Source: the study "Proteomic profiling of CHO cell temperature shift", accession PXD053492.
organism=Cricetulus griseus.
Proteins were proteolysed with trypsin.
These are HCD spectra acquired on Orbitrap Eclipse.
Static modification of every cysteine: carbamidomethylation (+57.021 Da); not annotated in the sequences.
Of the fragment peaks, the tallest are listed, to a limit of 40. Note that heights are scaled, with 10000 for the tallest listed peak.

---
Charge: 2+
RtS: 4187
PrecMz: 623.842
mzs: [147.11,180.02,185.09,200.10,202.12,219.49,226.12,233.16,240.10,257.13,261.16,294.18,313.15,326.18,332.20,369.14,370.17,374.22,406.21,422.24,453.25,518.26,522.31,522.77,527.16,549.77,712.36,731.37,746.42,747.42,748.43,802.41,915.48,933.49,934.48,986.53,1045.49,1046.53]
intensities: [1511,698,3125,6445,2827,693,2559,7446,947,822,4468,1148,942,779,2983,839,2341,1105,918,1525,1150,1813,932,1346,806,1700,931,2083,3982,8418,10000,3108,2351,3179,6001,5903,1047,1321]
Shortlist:
1. FIALANVGNAEK, probability 0.99
Elemental formula: C56H91N15O17; Intensity explained: 32%; Cleavages seen: 6 of 11; Neutral mass: 1245.669 Da
Marked peaks:
  147.11 y(1)
  518.26 y(5)
  731.37 y(7)
  802.41 y(8)
  915.48 y(9)
  986.53 y(10)
  261.16 b(2)
  332.20 b(3)
  233.16 a(2)